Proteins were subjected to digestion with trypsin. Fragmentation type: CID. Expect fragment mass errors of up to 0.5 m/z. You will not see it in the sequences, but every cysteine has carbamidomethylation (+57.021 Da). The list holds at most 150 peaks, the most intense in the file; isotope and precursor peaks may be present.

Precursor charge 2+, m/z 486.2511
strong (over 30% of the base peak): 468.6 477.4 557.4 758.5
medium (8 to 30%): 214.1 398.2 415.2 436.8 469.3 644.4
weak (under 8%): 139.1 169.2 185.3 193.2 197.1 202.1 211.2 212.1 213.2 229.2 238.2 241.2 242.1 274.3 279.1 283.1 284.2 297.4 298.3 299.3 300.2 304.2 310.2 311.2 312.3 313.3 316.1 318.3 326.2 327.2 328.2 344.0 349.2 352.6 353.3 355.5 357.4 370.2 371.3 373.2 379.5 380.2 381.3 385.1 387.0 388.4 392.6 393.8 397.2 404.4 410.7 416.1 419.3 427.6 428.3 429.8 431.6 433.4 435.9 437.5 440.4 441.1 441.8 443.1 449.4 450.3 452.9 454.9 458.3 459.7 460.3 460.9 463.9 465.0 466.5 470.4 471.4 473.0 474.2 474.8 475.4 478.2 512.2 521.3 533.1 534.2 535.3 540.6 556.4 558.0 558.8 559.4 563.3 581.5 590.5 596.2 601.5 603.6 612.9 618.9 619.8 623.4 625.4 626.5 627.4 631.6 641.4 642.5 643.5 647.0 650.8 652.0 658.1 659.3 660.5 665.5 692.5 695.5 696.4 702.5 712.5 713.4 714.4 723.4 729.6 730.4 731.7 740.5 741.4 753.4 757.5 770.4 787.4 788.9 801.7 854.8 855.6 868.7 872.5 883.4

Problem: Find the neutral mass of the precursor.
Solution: It comes to 970.488 Da, via (m/z − 1.00728) × 2.

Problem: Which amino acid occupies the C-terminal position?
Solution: Arginine [R].

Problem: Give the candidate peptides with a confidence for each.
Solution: {"VNNSPFAGR[+10.0083]": "firm"}

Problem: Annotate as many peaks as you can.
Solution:
mz,ion
242.1,y2
313.3,y3
460.3,y4
557.4,y5
644.4,y6
758.5,y7
872.5,y8
436.8,y8++
214.1,b2
328.2,b3
415.2,b4
659.3,b6
730.4,b7
740.5,y7-H2O
741.4,y7-NH3
197.1,b2-NH3
397.2,b4-H2O
398.2,b4-NH3
713.4,b7-NH3
477.4,p-H2O++
416.1,b4 13C
714.4,b7-NH3 13C

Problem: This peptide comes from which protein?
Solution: Large ribosomal subunit assembly factor BipA (bipA, A0A0H3KC48), residues 316 to 324.